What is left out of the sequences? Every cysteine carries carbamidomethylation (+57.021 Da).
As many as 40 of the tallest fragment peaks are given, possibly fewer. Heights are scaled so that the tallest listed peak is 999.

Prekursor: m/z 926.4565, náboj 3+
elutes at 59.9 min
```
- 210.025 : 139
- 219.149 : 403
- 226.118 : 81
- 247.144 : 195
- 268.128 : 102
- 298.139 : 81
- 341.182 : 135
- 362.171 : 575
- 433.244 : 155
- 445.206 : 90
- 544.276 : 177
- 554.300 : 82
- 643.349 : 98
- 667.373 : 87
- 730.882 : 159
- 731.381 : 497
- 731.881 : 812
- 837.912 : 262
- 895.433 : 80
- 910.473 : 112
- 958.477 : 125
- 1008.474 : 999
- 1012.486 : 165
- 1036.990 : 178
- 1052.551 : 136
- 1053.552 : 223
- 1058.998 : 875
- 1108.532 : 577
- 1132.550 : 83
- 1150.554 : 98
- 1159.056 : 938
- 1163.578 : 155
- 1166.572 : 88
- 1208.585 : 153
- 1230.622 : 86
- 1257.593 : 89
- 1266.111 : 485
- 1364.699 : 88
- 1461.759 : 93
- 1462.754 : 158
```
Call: FVN(deam)VTVTPEDQCRPNNVCTGVLTR (90%)
Molecular formula: C116H189N35O40S2; Monoisotopic mass: 2776.3272 Da; Matched intensity: 59%; Bonds covered: 9 of 23; Taxon: Homo sapiens; Observed mass: 2776.348 Da
Explained peaks:
ion	m/z
y11	1230.62
y14(2+)	837.91
y15(2+)	895.43
y17(2+)	1008.47
y18(2+)	1059.00
y19(2+)	1108.53
y20(2+)	1159.06
y21(2+)	1208.59
y22(2+)	1266.11
b2	247.14
b3	362.17
y22-17(2+)	1257.59
b5-18	544.28
b6-18	643.35
a2	219.15

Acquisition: Sample source (organism): Homo sapiens. Experimental condition: material: lung tissue; clinical group: lung adenocarcinoma tumor; method: nanoLC-MS/MS, Q Exactive Plus, data-dependent, label-free. The protease used was trypsin. Frag. method: HCD.